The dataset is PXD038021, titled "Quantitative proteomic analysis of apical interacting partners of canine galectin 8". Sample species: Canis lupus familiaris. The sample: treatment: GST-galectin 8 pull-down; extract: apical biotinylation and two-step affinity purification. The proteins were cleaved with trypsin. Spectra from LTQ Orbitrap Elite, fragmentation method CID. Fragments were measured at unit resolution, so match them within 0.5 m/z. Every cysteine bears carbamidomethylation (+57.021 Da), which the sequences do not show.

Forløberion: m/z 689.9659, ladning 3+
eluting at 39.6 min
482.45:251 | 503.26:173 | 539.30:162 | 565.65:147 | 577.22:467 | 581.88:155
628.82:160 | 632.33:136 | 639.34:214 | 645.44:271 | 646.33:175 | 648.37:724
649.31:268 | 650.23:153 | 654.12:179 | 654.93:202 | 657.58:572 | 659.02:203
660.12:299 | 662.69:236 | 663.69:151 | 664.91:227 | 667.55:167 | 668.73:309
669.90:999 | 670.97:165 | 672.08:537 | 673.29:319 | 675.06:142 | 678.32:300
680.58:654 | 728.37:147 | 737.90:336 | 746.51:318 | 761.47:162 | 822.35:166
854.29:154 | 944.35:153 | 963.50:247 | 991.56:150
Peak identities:
577.22 → y5
648.37 → y6 +A
761.47 → y7 +L
991.56 → y9 +DD
660.12 → b6
963.50 → b9 +FGV
482.45 → b9++
539.30 → b10++ +N
746.51 → b14++
854.29 → b16++ +DT
645.44 → b12-H2O++
649.31 → y6 13C
Peptide call: GDRSEDFGVNDDLADTDAR - probable, 90%
Mods: none
Formula: C82H126N26O37
Monoisotopic mass: 2066.8777 Da
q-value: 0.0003